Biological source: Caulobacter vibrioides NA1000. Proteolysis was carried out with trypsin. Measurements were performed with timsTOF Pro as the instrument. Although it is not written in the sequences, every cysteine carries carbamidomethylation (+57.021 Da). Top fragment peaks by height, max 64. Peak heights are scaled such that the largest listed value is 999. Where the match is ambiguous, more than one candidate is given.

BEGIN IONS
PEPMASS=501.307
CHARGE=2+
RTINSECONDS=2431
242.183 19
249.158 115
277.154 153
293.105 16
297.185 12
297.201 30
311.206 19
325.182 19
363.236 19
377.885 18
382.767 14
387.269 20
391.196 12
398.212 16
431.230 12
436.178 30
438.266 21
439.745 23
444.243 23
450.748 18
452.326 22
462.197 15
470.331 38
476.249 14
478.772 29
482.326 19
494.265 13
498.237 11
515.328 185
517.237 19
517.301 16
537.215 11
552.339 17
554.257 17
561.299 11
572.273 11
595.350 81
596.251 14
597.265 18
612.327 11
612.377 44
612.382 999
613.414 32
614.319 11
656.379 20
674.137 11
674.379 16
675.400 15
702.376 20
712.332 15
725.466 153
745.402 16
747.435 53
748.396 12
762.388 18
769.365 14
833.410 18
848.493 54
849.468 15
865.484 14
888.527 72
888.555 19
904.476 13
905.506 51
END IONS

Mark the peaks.
387.269 is y3 | 515.328 is y5 | 612.382 is y6 | 725.466 is y7 | 363.236 is y7^2+ | 888.527 is y8 | 277.154 is b2 | 595.350 is y6-NH3 | 249.158 is a2 | 431.230 is int. YIPG | 438.266 is int. PGAVL

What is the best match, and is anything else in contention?
* LYIPGAVLR (0.99)

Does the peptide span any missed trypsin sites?
No.

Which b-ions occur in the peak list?
b2.

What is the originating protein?
M14 peptidase-family protein (CCNA_01036, A0A0H3C6B8), residues 833 to 841.

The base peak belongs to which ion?
The signal at m/z 612.382 corresponds to y6, namely the last 6 residues (PGAVLR), charge 1+.